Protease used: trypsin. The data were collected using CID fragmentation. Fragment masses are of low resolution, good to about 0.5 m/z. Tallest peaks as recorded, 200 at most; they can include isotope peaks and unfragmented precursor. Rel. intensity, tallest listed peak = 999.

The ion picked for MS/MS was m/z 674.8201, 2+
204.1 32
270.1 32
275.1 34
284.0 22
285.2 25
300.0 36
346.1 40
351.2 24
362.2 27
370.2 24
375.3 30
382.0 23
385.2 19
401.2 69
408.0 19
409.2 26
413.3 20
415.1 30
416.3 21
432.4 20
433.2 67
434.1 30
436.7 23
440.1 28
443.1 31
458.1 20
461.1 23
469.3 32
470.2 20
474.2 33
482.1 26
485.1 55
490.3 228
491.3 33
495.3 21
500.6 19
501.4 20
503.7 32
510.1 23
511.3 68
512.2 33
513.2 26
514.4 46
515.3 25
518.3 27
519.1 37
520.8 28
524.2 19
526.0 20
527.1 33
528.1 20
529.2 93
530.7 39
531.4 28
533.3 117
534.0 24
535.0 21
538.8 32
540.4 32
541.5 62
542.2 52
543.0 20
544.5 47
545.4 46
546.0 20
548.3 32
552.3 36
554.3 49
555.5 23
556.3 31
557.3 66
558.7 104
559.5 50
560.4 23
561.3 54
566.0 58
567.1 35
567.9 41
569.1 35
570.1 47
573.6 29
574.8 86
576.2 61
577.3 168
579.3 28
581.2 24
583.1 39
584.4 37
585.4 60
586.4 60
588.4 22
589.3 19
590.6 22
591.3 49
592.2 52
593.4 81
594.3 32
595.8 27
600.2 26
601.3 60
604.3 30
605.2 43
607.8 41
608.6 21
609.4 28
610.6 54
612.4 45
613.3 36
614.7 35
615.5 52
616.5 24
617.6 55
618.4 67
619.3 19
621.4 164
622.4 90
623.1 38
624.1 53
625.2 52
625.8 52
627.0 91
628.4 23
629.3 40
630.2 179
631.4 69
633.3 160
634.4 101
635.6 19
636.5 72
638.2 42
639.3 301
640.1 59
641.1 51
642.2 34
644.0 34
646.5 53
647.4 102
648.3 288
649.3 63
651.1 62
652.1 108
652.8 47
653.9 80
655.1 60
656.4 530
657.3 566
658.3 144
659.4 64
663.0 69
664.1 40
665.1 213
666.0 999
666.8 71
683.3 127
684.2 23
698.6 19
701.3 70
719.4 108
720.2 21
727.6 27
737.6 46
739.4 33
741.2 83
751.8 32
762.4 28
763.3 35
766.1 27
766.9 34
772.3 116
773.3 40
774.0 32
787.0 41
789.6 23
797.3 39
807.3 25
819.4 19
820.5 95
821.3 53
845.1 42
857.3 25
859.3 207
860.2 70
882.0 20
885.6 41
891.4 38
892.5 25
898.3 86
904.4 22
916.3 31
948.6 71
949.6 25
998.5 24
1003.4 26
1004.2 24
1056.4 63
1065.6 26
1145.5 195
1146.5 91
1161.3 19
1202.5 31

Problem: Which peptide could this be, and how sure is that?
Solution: (ac)-AEGTGATAASGSAAGK
Assignment confidence: 99%
Competing matches: n/a

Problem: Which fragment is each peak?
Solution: 204.1 y2 | 275.1 y3 | 433.2 y5 | 490.3 y6 | 577.3 y7 | 648.3 y8 | 719.4 y9 | 820.5 y10 | 891.4 y11 | 401.2 b4 | 529.2 b6 | 630.2 b7 | 772.3 b9 | 859.3 b10 | 916.3 b11 | 1003.4 b12 | 1145.5 b14 | 1202.5 b15 | 683.3 b8-18 | 898.3 b11-18 | 666.0 p-18^2 | 491.3 y6 iso1 | 631.4 b7 iso1 | 649.3 y8 iso1 | 684.2 b8-18 iso1 | 720.2 y9 iso1 | 773.3 b9 iso1 | 821.3 y10 iso1 | 860.2 b10 iso1 | 892.5 y11 iso1 | 1146.5 b14 iso1